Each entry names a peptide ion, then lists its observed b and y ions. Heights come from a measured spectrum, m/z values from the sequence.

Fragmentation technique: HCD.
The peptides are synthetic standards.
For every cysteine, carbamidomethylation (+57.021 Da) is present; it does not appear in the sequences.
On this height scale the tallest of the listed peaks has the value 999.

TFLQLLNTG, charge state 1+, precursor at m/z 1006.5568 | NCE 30
249.123: 969 b2, 362.207: 749 b3, 490.266: 999 b4, 603.350: 859 b5, 716.434: 180 b6

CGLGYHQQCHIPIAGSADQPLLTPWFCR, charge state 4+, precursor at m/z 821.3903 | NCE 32
175.119: 85 y1, 218.059: 32 b2, 335.150: 42 y2, 383.179: 234 y5^2+, 388.165: 21 b4, 433.703: 53 y6^2+, 482.218: 85 y3, 593.940: 32 b16^3+, 595.313: 96 y9^2+, 621.251: 234 b10^2+,
655.961: 159 b18^3+, 668.297: 128 y4, 677.793: 255 b11^2+, 688.287: 42 b6, 698.648: 53 b19^3+, 726.319: 53 b12^2+, 730.998: 32 b20^3+, 752.374: 21 y12^2+, 765.350: 999 y5, 782.861: 159 b13^2+,
816.346: 21 b7, 818.380: 170 b14^2+, 846.890: 85 b15^2+, 866.398: 510 y6, 890.406: 96 b16^2+, 925.925: 96 b17^2+, 934.448: 32 b25^3+, 979.482: 468 y7, 983.438: 287 b18^2+, 1047.468: 563 b19^2+,
1092.566: 106 y8, 1104.435: 32 b9, 1152.536: 53 b21^2+, 1189.619: 266 y9, 1241.494: 64 b10, 1259.602: 21 b23^2+, 1354.578: 223 b11

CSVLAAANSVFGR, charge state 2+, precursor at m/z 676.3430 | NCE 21
175.119: 20 y1, 232.140: 130 y2, 248.070: 210 b2, 347.138: 689 b3, 379.209: 200 y3, 460.222: 440 b4, 478.277: 50 y4, 531.260: 290 b5, 552.812: 50 y11^2+, 565.309: 130 y5,
602.297: 210 b6, 673.334: 140 b7, 679.352: 340 y6, 750.389: 569 y7, 787.377: 50 b8, 821.426: 979 y8, 892.464: 999 y9, 973.477: 50 b10, 1005.548: 669 y10, 1104.616: 170 y11,
1120.546: 50 b11

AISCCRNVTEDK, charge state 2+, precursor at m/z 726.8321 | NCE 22
147.113: 619 y1, 185.128: 130 b2, 262.140: 999 y2, 391.182: 190 y3, 492.230: 310 y4, 591.255: 80 y9^2+, 634.772: 889 y10^2+, 653.779: 310 b11^2+, 691.314: 100 y11^2+, 961.434: 310 b8,
1062.482: 240 b9, 1191.525: 829 b10, 1268.536: 200 y10, 1306.551: 799 b11

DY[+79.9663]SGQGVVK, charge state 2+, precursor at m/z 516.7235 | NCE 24
147.113: 180 y1, 246.181: 240 y2, 345.250: 20 y3, 359.064: 679 b2, 402.271: 140 y4, 446.096: 120 b3, 459.210: 30 y8^2+, 503.117: 10 b4, 530.330: 40 y5, 587.351: 280 y6,
631.176: 50 b5, 674.383: 999 y7, 688.197: 30 b6, 787.266: 90 b7, 886.334: 60 b8, 917.413: 20 y8

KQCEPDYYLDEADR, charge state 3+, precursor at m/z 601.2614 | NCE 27
175.119: 70 y1, 290.146: 30 y2, 359.672: 80 y6^2+, 361.183: 130 y3, 417.191: 10 b3, 441.204: 40 y7^2+, 461.192: 60 b7^2+, 490.226: 270 y4, 542.724: 90 b8^2+, 546.234: 110 b4,
599.266: 40 b9^2+, 605.253: 999 y5, 628.775: 30 y10^2+, 718.337: 699 y6, 758.314: 320 b6, 881.400: 190 y7, 921.377: 569 b7, 1044.463: 30 y8, 1084.440: 360 b8, 1197.525: 10 b9

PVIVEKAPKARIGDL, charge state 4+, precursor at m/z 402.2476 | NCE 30
132.102: 530 y1, 197.128: 999 b2, 247.129: 122 y2, 287.171: 10 y5^2+, 310.213: 550 b3, 321.539: 10 b9^3+, 345.218: 31 b10^3+, 356.889: 20 y10^3+, 369.231: 122 b7^2+, 386.737: 61 y7^2+,
397.252: 61 b11^3+, 409.281: 184 b4, 417.758: 20 b8^2+, 432.926: 41 y12^3+, 435.264: 398 y8^2+, 453.954: 61 b13^3+, 470.621: 71 y13^3+, 470.782: 184 y9^2+, 492.296: 642 b14^3+, 503.643: 31 y14^3+,
534.830: 204 y10^2+, 538.324: 82 b5, 573.336: 92 y5, 599.351: 173 y11^2+, 644.373: 285 y6, 648.885: 489 y12^2+, 705.427: 92 y13^2+, 737.456: 51 b7, 772.468: 92 y7, 869.520: 235 y8,
940.557: 71 y9

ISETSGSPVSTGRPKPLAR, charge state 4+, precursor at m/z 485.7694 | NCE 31
175.119: 100 y1, 201.123: 100 b2, 228.650: 10 y4^2+, 426.926: 220 y12^3+, 447.785: 80 y8^2+, 455.937: 20 y13^3+, 456.293: 40 y4, 498.309: 240 y9^2+, 503.955: 20 y15^3+, 537.637: 20 y16^3+,
541.825: 999 y10^2+, 591.359: 280 y11^2+, 639.886: 689 y12^2+, 662.299: 50 b7, 681.441: 60 y6, 683.402: 100 y13^2+, 711.912: 350 y14^2+, 755.428: 360 y15^2+, 759.352: 10 b8, 805.952: 290 y16^2+

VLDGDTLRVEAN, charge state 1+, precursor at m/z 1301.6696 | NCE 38
213.160: 330 b2, 328.187: 190 b3, 500.235: 240 b5, 601.283: 370 b6, 701.394: 210 y6, 802.442: 869 y7, 870.468: 440 b8, 974.490: 999 y9, 1098.579: 330 b10

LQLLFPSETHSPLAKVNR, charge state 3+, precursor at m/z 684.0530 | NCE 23
242.150: 555 b2, 355.234: 311 b3, 468.318: 111 b4, 615.386: 89 b5, 675.856: 22 b12^2+, 718.386: 843 y13^2+, 791.920: 733 y14^2+, 848.462: 511 y15^2+, 905.005: 999 y16^2+

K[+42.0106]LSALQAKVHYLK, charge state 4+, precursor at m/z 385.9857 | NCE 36
147.113: 669 y1, 260.197: 390 y2, 280.663: 60 y4^2+, 284.197: 999 b2, 330.197: 50 y5^2+, 371.229: 879 b3, 394.245: 80 y6^2+, 423.260: 450 y3, 429.763: 100 y7^2+, 442.266: 310 b4,
493.793: 10 y8^2+, 550.335: 40 y9^2+, 555.350: 20 b5, 560.319: 400 y4, 585.853: 20 y10^2+, 629.369: 10 y11^2+, 641.369: 90 b11^2+, 659.388: 310 y5, 787.482: 120 y6, 858.520: 170 y7,
986.578: 20 y8